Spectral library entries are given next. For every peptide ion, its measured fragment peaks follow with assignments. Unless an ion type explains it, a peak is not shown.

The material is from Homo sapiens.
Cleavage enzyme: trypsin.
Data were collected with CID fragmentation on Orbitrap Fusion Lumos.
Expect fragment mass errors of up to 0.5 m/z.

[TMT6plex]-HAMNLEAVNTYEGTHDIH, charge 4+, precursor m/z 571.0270
<pre>
- 269.2   11 y2
- 342.2   53 b4^2+
- 367.2   7 b1
- 398.8   45 b5^2+
- 438.3   26 b2
- 463.3   58 b6^2+
- 498.9   52 b7^2+
- 537.0   8 y9^2+
- 548.3   21 b8^2+
- 593.9   33 y10^2+
- 643.4   30 y11^2+
- 647.0   8 b10-H2O^2+
- 656.0   15 b10^2+
- 679.0   100 y12^2+
- 683.4   16 b4
- 743.5   82 y13^2+
- 796.4   7 b5
- 800.1   26 y14^2+
- 808.4   10 y7
- 857.1   26 y15^2+
</pre>
Est. probability: 99%

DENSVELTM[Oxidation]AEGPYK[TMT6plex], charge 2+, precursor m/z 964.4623
<pre>
- 376.3   16 y1
- 428.2   3 b4-H2O
- 527.3   8 b5-H2O
- 545.2   4 b5
- 636.5   42 y3
- 656.3   4 b6-H2O
- 674.3   8 b6
- 692.5   6 y10^2+
- 693.5   100 y4
- 769.4   5 b7-H2O
- 770.4   8 b7-NH3
- 787.4   14 b7
- 804.6   5 y5-H2O
- 822.5   40 y5
- 842.4   4 y13^2+
- 870.4   7 b8-H2O
- 871.4   8 b8-NH3
- 888.5   12 b8
- 893.5   39 y6
- 955.7   7 precursor-H2O^2+
- 1017.5   10 b9-H2O
- 1035.5   11 b9
- 1040.6   28 y7
- 1088.6   10 b10-H2O
- 1106.5   18 b10
- 1123.8   3 y8-H2O
- 1141.7   58 y8
- 1217.6   15 b11-H2O
- 1235.6   48 b11
- 1236.6   8 b11 13C
- 1254.8   28 y9
- 1255.7   3 y9 13C
- 1274.6   5 b12-H2O
- 1292.6   21 b12
- 1293.6   3 b12 13C
- 1365.7   4 y10-H2O
- 1383.8   51 y10
- 1384.7   5 y10 13C
- 1482.9   4 y11
- 1534.7   7 b14-H2O
- 1552.8   18 b14
</pre>
Est. probability: 99%

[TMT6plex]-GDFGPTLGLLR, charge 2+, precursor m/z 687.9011
<pre>
- 402.3   66 b2
- 403.3   23 b2 13C
- 487.4   8 y9^2+
- 549.4   12 b3
- 606.4   13 b4
- 826.6   10 y8
- 917.6   11 b7
- 973.7   29 y9
- 974.6   100 b8
- 975.6   30 b8 13C
- 1087.7   8 b9
- 1088.7   28 y10
</pre>
Est. probability: 99%

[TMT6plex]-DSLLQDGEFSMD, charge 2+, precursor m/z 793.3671
<pre>
- 265.1   25 y2
- 352.1   33 y3
- 499.2   77 y4
- 545.4   56 b3
- 658.4   81 b4
- 667.3   17 y6-H2O
- 685.2   23 y6
- 769.5   24 b5-NH3
- 786.5   43 b5
- 787.5   28 b5 13C
- 901.6   38 b6
- 928.4   38 y8
- 1041.5   24 y9
- 1087.6   100 b8
- 1234.7   32 b9
- 1304.7   94 b10-NH3
- 1321.7   17 b10
</pre>
Est. probability: 99%